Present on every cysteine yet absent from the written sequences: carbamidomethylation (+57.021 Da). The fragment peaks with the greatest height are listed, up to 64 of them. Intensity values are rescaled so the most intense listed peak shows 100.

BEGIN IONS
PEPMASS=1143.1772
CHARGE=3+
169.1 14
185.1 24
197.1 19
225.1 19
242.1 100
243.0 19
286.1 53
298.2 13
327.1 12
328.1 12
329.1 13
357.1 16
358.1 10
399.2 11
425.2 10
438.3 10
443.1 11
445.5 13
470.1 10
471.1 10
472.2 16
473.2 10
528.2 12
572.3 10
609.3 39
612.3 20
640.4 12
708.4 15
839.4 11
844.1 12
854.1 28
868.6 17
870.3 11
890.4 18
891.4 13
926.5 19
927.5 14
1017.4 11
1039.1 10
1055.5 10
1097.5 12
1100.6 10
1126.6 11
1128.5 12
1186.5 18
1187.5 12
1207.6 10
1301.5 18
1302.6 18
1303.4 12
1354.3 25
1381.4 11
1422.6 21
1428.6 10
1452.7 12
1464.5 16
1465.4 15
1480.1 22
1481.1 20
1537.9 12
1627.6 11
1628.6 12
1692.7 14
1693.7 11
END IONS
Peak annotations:
185.1: y1
286.1: y2
472.2: y4
609.3: y5
708.4: y6
839.4: y7
926.5: y8
1055.5: y9
528.2: y9++
1186.5: y10
1301.5: y11
1464.5: y12
1627.6: y13
854.1: y21+++
1381.4: y23++
242.1: b2
470.1: b4
868.6: b8
225.1: b2-NH3
1452.7: b13-H2O
927.5: y8 M+1
1187.5: y10 M+1
1302.6: y11 M+1
1465.4: y12 M+1
1628.6: y13 M+1
Interpretation: LQIDPVMAETLQMSQDYYDMESMVHADTR[+10.0083]
Estimated confidence: 99%
Also possible: none found
Chemical formula: C138[13C]6H225N33[15N]4O51S4 | Bond coverage: 16 of 28 | Source protein: Zinc finger CCCH domain-containing protein 14 (ZC3H14, Q6PJT7) | Measured neutral mass: 3426.510 Da | Residues whose order the peaks leave open: L1-Q2, I3-D4, P5-V6, M7-A8, E9-D16, A26-D27

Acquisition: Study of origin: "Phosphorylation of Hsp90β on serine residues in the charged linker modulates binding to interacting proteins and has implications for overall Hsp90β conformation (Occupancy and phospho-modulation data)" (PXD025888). Material from Homo sapiens was analysed. Instrument | Orbitrap Fusion. Fragments were measured at unit resolution, so match them within 0.5 m/z.